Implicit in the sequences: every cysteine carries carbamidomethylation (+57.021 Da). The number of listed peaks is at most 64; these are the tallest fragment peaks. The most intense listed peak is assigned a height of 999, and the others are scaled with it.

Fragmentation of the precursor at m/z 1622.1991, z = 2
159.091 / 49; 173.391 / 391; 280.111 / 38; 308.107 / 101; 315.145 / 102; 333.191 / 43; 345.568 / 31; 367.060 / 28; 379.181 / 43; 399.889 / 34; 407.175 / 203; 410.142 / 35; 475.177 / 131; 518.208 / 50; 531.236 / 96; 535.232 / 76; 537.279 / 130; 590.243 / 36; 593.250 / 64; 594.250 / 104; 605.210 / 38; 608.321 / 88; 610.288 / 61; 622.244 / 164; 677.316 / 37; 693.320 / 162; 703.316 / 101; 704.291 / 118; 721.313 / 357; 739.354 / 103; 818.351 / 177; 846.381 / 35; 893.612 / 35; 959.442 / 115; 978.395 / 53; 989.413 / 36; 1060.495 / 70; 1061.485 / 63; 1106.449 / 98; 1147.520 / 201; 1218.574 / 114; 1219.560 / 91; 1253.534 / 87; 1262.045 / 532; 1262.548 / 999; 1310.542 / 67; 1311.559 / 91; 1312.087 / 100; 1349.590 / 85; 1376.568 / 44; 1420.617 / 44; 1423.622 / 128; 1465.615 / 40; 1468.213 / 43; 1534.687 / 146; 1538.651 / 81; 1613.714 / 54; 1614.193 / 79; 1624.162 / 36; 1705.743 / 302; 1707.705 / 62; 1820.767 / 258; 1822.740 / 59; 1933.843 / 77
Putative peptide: WQCFVPCGAGFLN[+0.9840]GNGGAMASTGYMAGFWK (99%)
Modifications: deamidation on N13
Molecular formula: C146H203N37O40S4
Theoretical neutral mass: 3242.3871 Da
Precursor error: -1.1 ppm
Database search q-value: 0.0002
Species: Ferrimicrobium acidiphilum
Fragment annotation:
| m/z | ion |
|---|---|
| 1262.55 | y_25++ isotope |
| 1262.05 | y_25++ |
| 721.31 | b_5+ |
| 1705.74 | y_17+ |
| 1820.77 | y_18+ |
| 407.18 | internal CFV |
| 1147.52 | y_10+ |
| 818.35 | b_6+ |
| 622.24 | b_4+ |
| 693.32 | a_5+ |
| 1534.69 | y_15+ |
| 475.18 | b_3+ |
| 537.28 | y_4+ |
| 1423.62 | b_12+ |
| 704.29 | b_5-NH3+ |
| 959.44 | y_8+ |
| 1218.57 | y_11+ |
| 594.25 | a_4+ |
| 739.35 | y_6+ |
| 315.15 | b_2+ |
| 308.11 | internal CF |
| 1106.45 | b_9+ |
| 1311.56 | y_26++ |
| 608.32 | y_5+ |
| 1253.53 | y_25-NH3++ |
| 1349.59 | y_12+ |
| 1538.65 | b_13+ |
| 1933.84 | y_19+ |
| 535.23 | internal QCFV |
| 1060.50 | y_9+ |
| 1310.54 | b_11+ |
| 978.40 | b_7+ |
| 159.09 | immonium W |
| 1420.62 | y_13+ |
| 333.19 | y_2+ |
| 605.21 | b_4-NH3+ |
| 280.11 | internal CF-CO |

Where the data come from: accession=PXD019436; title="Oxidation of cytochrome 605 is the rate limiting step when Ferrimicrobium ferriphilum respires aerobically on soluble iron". Organism: Ferrimicrobium acidiphilum DSM 19497. enzyme=trypsin. The instrument was Orbitrap Fusion, and the fragmentation method was HCD.